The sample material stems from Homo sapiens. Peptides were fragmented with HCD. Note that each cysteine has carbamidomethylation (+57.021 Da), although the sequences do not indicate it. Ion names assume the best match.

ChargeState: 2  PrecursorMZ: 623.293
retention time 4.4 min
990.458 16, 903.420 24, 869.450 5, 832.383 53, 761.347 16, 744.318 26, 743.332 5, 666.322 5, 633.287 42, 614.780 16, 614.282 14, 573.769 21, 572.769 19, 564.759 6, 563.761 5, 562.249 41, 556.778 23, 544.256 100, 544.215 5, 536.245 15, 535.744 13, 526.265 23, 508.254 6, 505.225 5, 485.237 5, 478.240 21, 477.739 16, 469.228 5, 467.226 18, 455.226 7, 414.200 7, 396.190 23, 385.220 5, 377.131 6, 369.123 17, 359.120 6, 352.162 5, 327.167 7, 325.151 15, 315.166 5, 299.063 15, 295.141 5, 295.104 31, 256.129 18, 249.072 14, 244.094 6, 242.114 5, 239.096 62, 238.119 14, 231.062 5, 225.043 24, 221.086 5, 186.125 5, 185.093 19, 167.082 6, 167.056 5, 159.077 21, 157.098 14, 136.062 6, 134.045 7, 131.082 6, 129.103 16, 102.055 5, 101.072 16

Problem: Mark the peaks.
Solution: y1 (134.045); y2 (249.072); y3 (377.131); y4 (505.225); y5 (562.249); y6 (633.287); y7 (761.347); y8 (832.383); y9 (903.420); y10 (990.458); y11^2 (544.256); y12^2 (572.769); b2 (159.077); b3 (256.129); b5 (414.200); b6 (485.237); b10 (869.450); b12^2 (556.778); y2-H2O (231.062); y3-H2O (359.120); y7-H2O (743.332); y7-NH3 (744.318); y11-NH3^2 (535.744); y12-H2O^2 (563.761); b3-H2O (238.119); b4-H2O (325.151); b5-H2O (396.190); b6-H2O (467.226); b8-H2O (666.322); a2 (131.082); prec-H2O^2 (614.282); prec-NH3^2 (614.780); int(PS-CO) (157.098); int(PS-H2O) (167.082); int(PS) (185.093); int(GK) (186.125); int(GPS) (242.114); int(QD) (244.094); int(PSAA) (327.167); int(QAGK) (385.220); int(PSAAQ) (455.226); int(PSAAQA) (526.265); imm. Q (101.072); y11-NH3^2 13C (536.245)

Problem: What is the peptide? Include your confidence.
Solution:
- TGPSAAQAGKQDD (confidence 99%)